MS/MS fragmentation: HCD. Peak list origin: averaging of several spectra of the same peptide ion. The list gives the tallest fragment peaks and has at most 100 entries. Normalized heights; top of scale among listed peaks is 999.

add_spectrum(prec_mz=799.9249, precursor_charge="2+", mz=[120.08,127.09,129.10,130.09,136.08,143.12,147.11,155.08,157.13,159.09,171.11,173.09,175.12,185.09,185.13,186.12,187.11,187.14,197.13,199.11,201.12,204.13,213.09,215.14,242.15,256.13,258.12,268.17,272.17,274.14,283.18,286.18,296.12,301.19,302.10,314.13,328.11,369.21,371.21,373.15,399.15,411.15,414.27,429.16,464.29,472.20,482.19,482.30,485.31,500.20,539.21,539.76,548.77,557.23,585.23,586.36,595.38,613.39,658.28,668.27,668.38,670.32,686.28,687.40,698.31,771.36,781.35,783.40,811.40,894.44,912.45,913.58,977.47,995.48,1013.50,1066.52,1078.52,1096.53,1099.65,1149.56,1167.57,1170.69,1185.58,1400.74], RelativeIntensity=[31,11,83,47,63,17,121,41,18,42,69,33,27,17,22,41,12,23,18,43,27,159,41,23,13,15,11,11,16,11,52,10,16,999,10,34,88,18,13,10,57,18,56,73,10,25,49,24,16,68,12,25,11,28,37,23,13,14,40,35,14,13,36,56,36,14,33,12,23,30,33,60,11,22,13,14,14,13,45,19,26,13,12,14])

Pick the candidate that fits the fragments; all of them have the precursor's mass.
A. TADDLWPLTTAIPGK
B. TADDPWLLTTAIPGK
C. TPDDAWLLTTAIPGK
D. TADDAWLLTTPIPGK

Answer: C

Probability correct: 0.99
Fragment ions: 127.09 is int. PG-28 | 129.10 is y(1)-18 | 130.09 is y(1)-17 | 147.11 is y(1) | 155.08 is int. PG | 157.13 is int. AI-28 | 159.09 is immonium W | 171.11 is a(2) | 173.09 is int. TA | 185.09 is int. PD-28 | 185.13 is int. AI | 186.12 is y(2)-18 | 187.11 is y(2)-17 | 187.14 is int. LT-28 | 197.13 is int. LT-18 | 199.11 is b(2) | 204.13 is y(2) | 213.09 is int. PD | 215.14 is int. LT | 256.13 is int. TTA-18 | 258.12 is int. AW | 268.17 is int. IPG | 274.14 is int. TTA | 283.18 is y(3)-18 | 286.18 is int. TAI | 296.12 is b(3)-18 | 301.19 is y(3) | 302.10 is int. DDA | 314.13 is b(3) | 328.11 is int. PDD | 371.21 is int. AWL | 373.15 is int. DAW | 399.15 is int. PDDA | 411.15 is b(4)-18 | 414.27 is y(4) | 429.16 is b(4) | 472.20 is a(5) | 482.19 is b(5)-18 | 485.31 is y(5) | 500.20 is b(5) | 585.23 is int. PDDAW | 586.36 is y(6) | 658.28 is a(6) | 668.27 is b(6)-18 | 686.28 is b(6) | 687.40 is y(7) | 698.31 is int. PDDAWL | 781.35 is b(7)-18 | 894.44 is b(8)-18 | 912.45 is b(8) | 995.48 is b(9)-18 | 1013.50 is b(9) | 1096.53 is b(10)-18 | 1099.65 is y(10) | 1167.57 is b(11)-18 | 1170.69 is y(11) | 1185.58 is b(11) | 1400.74 is y(13)